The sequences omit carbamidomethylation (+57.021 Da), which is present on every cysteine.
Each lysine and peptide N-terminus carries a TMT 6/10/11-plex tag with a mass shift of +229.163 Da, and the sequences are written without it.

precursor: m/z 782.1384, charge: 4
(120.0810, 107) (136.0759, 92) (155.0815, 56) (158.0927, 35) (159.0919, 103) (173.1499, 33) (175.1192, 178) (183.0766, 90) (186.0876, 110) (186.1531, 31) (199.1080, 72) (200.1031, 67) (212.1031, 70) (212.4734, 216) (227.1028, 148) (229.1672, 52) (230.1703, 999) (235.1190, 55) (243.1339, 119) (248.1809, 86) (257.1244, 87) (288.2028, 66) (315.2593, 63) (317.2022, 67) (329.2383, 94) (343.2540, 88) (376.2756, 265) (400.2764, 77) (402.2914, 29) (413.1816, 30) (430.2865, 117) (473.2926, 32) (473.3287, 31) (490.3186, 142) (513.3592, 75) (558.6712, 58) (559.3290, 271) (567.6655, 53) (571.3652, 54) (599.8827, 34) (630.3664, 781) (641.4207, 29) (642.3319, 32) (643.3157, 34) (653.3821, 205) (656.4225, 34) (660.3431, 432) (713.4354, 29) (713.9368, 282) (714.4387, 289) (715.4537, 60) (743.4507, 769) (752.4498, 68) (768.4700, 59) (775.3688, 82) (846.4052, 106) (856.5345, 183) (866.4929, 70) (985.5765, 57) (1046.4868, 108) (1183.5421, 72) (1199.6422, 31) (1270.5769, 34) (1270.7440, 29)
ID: SIEALLEAGQAQDTQASHAEAN[Deamidated]QQQTR
Estimated probability: 99%
Mods: deamidation on N22
Elemental formula: C125[13C]4H210N39[15N]O50
Calculated mass: 3124.5224 Da
Mass error: +0.7 ppm
Intensity explained: 58%
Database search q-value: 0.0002
Measured neutral mass: 3124.524 Da
Fragment ions: cleaved tag 230.1703 | b4+ 630.3664 | b5+ 743.4507 | y5+ 660.3431 | b3+ 559.3290 | b6+ 856.5345 | y1+ 175.1192 | internal IE 243.1339 | b2+ 430.2865 | internal GQ 186.0876 | y9+ 1046.4868 | y7+ 846.4052 | internal QQ 257.1244 | y6+ 775.3688 | y10+ 1183.5421 | b1+ 317.2022 | internal QA 200.1031 | a5+ 715.4537 | b7+ 985.5765 | y1-NH3+ 158.0927 | y5-NH3+ 643.3157 | y11+ 1270.5769 | y5-H2O+ 642.3319 | a2+ 402.2914

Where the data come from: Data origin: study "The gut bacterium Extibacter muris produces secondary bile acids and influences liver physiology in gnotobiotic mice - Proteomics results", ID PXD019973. Organism: Mus musculus. The sample: material: liver. Proteolysis: trypsin. Instrument of acquisition: Q Exactive HF.